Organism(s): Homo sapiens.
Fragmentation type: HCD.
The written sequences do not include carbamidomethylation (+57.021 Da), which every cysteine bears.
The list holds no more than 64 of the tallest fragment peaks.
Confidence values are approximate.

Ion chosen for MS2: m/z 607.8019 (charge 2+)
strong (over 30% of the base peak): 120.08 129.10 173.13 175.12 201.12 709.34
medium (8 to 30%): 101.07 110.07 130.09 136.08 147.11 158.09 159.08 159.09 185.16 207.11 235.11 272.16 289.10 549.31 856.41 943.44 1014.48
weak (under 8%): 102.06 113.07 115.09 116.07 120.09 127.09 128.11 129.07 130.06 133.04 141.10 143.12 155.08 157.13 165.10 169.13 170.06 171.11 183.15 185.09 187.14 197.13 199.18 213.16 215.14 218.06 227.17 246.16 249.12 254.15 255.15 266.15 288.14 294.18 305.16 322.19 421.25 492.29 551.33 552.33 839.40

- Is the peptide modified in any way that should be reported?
  No, none.

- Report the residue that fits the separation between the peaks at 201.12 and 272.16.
  gap=71.04; residue=alanine (A); residue mass=71.04

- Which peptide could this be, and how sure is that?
  SLASFCGAVFR (confidence 99%)

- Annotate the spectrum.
  173.13 is a2; 120.08 is Imm-F; 201.12 is b2; 709.34 is y6; 175.12 is y1; 1014.48 is y9; 943.44 is y8; 549.31 is y5; 856.41 is y7; 207.11 is internal SF-CO; 289.10 is internal CGA; 272.16 is b3; 101.07 is internal GA-CO; 235.11 is internal SF; 159.08 is internal AS; 158.09 is y1-NH3; 421.25 is y3; 143.12 is internal AV-CO; 133.04 is Imm-C(cam); 129.07 is internal GA; 171.11 is internal AV; 254.15 is b3-H2O; 305.16 is y2-NH3; 492.29 is y4; 322.19 is y2; 218.06 is internal CG

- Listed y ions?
  y1, y2, y3, y4, y5, y6, y7, y8 and y9.

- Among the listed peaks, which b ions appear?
  b2 and b3.

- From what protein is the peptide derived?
  THO complex subunit 2 (THOC2, Q8NI27), residues 641 to 651.

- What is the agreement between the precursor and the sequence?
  -1.8 ppm, based on a calculated m/z of 607.8030.